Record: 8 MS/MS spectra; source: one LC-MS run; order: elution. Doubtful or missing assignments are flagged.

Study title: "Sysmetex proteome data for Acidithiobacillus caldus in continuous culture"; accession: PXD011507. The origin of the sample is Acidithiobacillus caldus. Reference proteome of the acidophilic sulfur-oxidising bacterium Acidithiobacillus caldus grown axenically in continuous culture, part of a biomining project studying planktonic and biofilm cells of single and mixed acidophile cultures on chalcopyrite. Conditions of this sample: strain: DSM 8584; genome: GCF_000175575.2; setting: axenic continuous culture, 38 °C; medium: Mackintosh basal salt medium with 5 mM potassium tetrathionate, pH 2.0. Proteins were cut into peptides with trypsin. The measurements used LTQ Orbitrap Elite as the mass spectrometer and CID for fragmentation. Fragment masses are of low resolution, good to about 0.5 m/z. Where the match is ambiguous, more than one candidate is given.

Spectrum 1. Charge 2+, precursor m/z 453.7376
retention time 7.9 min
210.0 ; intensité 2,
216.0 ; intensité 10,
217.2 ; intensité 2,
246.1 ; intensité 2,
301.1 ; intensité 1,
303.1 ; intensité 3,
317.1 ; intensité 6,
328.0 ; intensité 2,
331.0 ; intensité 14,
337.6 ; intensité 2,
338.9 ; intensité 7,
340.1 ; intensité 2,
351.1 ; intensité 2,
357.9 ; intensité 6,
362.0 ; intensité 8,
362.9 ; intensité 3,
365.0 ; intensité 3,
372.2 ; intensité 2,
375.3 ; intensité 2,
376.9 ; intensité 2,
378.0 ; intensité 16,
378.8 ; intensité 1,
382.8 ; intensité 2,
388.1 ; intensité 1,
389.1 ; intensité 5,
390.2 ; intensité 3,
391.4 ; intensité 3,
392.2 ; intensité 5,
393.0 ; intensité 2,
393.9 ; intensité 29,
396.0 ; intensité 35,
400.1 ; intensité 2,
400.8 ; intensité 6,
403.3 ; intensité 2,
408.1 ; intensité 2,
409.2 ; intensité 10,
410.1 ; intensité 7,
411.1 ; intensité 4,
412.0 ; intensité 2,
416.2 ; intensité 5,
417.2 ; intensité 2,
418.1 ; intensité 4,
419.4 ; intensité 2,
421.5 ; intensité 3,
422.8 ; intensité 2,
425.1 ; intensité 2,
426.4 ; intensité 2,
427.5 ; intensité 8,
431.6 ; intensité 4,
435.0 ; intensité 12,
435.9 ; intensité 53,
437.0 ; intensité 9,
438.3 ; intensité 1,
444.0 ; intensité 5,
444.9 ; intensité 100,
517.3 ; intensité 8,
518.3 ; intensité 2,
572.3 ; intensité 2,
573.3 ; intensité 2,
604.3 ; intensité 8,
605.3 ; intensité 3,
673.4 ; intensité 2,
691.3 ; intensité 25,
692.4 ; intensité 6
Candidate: TNSSTVARA, 99%
PTMs: none | Formula: C35H63N13O15 | Theoretical neutral mass: 905.4567 Da | Mass error: +4.4 ppm | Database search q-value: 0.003 | Protein: Ferric uptake regulation protein (fur, B7SV10) | Measured neutral mass: 905.461 Da
Fragment ions: 216.0 = b2, 246.1 = y2, 303.1 = b3, 317.1 = y3, 409.2 = b8++, 416.2 = y4, 417.2 = y4 isotope, 444.9 = parent-H2O++, 517.3 = y5, 518.3 = y5 isotope, 604.3 = y6, 605.3 = y6 isotope, 691.3 = y7, 692.4 = y7 isotope

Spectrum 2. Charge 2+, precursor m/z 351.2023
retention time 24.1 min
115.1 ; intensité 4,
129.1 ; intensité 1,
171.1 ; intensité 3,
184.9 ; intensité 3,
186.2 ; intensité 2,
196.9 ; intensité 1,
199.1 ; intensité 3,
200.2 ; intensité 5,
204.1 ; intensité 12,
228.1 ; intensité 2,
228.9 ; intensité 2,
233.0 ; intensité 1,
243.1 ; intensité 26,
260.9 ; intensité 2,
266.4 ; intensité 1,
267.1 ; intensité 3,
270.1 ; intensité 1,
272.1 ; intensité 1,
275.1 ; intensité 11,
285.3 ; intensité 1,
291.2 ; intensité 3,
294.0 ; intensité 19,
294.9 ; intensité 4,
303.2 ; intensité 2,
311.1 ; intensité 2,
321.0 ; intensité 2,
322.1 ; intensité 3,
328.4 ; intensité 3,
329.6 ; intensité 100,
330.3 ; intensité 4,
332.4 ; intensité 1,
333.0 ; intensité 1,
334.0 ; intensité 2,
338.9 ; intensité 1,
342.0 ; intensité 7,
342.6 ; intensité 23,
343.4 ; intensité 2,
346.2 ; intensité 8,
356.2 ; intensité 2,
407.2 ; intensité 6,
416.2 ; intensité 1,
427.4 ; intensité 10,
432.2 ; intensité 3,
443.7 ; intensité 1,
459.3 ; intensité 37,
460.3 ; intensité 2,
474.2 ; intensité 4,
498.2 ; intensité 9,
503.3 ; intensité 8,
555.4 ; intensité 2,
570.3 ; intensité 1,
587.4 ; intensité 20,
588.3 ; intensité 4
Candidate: ANLQAGK, 20%; LGVEAGR, 10%; anything else, 70%
Measured neutral mass: 700.390 Da
Fragment ions for the first candidate: 204.1 = y2, 275.1 = y3, 427.4 = b4, 498.2 = b5

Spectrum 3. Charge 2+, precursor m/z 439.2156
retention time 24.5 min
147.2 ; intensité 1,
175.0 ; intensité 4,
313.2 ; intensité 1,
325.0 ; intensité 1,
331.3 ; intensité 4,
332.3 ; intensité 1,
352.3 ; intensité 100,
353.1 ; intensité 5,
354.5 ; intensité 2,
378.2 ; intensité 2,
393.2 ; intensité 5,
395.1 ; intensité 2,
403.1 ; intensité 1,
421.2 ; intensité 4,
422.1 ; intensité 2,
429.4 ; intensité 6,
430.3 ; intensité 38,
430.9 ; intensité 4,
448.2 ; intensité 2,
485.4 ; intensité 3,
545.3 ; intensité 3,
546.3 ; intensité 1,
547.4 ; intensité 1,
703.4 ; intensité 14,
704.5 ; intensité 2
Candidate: SSPNVSMR, 45%; anything else, 55%
Measured neutral mass: 876.417 Da
Fragment ions: 352.3 = y6++, 393.2 = y3, 430.3 = parent-H2O++, 485.4 = b5, 703.4 = y6 or b7

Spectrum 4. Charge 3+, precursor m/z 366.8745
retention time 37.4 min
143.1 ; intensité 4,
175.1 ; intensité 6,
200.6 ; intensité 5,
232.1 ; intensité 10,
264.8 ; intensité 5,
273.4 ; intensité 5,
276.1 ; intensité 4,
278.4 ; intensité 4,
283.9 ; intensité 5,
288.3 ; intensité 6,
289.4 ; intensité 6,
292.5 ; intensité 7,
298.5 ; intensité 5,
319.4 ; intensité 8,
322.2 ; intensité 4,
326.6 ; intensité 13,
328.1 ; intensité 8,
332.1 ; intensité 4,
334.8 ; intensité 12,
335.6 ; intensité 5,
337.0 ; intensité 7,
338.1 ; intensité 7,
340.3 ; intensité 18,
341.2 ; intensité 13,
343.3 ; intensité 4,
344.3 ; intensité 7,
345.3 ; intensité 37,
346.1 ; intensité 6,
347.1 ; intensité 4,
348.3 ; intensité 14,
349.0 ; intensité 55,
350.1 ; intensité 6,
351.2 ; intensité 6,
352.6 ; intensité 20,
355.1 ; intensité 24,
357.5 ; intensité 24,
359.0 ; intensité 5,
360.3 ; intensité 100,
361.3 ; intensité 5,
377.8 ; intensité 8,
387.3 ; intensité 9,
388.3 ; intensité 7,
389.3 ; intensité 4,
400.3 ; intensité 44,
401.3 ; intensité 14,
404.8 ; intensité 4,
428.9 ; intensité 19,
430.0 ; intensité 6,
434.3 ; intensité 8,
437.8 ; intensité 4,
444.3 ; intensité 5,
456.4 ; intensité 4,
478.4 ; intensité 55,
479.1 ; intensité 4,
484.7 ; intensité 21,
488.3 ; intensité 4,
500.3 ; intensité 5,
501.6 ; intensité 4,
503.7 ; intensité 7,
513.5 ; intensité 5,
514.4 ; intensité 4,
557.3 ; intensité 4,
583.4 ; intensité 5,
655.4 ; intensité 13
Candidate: VFHGDVVLGR, 70%; anything else, 30%
Measured neutral mass: 1097.602 Da
Fragment ions: 175.1 = y1, 232.1 = y2, 319.4 = b6-H2O++, 345.3 = y3, 434.3 = b8++, 444.3 = y4, 655.4 = b6

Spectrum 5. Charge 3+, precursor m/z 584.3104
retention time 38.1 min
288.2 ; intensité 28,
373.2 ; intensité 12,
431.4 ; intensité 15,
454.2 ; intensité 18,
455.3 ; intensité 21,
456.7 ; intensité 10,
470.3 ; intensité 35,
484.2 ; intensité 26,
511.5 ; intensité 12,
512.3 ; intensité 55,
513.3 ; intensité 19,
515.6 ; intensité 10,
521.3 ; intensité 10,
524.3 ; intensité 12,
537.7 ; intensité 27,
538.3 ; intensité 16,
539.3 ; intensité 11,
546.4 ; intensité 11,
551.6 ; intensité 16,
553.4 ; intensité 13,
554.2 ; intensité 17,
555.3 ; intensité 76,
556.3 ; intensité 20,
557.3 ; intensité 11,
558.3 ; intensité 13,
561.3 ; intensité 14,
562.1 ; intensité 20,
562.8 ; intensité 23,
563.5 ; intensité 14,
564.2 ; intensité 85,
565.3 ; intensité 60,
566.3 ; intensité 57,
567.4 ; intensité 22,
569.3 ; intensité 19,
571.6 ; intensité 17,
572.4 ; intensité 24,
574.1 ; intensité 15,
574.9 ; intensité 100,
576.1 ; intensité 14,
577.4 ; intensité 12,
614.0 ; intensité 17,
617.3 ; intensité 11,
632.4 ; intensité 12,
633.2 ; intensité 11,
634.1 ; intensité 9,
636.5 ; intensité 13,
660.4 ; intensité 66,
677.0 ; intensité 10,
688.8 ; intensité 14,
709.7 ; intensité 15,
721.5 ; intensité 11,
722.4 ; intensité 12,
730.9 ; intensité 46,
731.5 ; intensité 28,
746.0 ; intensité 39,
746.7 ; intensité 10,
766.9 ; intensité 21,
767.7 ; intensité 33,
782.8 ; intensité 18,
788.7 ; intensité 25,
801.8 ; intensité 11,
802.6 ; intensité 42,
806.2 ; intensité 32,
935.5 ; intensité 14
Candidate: unidentified
Measured neutral mass: 1749.909 Da

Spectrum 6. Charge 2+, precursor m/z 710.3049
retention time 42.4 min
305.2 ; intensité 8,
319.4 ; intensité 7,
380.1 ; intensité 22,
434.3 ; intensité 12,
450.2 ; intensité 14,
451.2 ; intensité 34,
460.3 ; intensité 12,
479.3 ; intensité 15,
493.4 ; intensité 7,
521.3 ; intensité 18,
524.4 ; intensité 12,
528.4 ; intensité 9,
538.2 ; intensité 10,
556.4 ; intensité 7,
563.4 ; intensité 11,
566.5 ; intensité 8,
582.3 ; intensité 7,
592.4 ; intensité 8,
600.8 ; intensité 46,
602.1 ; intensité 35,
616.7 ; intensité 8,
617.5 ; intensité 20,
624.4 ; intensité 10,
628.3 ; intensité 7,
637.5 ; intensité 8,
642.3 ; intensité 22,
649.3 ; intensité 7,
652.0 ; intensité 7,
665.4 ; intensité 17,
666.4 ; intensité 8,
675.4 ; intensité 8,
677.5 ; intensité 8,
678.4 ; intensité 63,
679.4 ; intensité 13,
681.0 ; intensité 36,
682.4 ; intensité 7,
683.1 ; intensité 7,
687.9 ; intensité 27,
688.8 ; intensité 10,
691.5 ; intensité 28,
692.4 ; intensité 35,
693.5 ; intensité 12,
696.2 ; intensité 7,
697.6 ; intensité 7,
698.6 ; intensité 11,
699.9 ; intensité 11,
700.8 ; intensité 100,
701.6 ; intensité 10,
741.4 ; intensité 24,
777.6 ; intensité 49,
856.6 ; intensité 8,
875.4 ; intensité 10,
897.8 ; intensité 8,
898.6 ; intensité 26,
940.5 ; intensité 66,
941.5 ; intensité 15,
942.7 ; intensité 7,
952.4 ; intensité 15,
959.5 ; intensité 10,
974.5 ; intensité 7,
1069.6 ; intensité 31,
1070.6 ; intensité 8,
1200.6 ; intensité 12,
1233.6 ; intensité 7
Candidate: no peptide assigned
Measured neutral mass: 1418.595 Da

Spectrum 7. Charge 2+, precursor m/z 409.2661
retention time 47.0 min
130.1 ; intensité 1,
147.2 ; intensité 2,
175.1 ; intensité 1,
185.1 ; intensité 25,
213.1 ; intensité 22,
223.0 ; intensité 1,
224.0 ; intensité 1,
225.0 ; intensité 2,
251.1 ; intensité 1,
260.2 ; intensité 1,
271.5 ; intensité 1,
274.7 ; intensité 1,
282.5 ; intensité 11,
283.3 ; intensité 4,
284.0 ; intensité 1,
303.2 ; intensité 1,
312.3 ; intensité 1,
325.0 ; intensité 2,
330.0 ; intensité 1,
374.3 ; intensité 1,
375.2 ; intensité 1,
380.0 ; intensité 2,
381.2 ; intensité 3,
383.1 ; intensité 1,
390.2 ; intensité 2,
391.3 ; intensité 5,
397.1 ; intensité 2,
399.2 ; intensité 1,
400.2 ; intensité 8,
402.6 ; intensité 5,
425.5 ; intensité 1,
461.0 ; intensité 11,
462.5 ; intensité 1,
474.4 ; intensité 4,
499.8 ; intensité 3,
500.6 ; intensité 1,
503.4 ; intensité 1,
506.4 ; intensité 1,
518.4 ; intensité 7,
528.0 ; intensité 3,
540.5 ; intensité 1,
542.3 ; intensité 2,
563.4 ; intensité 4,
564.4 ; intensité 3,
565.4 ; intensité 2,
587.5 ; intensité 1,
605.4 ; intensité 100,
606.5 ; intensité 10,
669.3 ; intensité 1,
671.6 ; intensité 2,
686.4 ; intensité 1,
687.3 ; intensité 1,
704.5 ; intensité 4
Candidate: LVMTLIK, 85%; anything else, 15%
PTMs: none | Formula: C38H72N8O9S | Theoretical neutral mass: 816.5143 Da | Mass error: +4.1 ppm | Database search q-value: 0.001 | Measured neutral mass: 816.518 Da
Fragment ions: 185.1 = a2, 213.1 = b2, 474.4 = y4, 605.4 = y5, 606.5 = y5 isotope, 704.5 = y6

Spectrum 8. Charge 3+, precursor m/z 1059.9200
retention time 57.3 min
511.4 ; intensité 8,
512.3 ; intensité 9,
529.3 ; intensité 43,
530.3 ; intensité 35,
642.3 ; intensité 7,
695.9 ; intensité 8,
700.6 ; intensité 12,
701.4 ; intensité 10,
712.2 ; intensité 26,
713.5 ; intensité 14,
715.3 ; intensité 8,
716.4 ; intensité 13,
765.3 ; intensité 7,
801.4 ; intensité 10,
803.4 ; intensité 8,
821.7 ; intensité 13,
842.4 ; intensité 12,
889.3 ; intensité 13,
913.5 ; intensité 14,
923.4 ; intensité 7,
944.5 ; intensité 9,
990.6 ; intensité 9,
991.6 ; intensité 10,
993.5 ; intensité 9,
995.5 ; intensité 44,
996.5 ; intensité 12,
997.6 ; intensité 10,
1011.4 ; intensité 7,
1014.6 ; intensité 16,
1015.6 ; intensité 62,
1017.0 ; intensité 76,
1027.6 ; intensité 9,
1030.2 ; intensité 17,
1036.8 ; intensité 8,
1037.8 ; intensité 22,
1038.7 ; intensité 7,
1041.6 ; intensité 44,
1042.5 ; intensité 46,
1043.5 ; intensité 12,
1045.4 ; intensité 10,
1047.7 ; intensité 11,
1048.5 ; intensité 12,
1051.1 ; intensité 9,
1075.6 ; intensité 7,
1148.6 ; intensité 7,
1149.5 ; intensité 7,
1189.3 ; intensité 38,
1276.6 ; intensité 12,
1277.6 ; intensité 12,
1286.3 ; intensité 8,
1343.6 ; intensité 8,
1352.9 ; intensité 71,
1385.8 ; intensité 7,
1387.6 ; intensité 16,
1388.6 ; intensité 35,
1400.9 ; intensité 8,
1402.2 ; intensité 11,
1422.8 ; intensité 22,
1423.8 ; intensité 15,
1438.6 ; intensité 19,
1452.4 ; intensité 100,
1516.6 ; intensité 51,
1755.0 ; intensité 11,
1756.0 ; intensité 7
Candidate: unassigned
Measured neutral mass: 3176.738 Da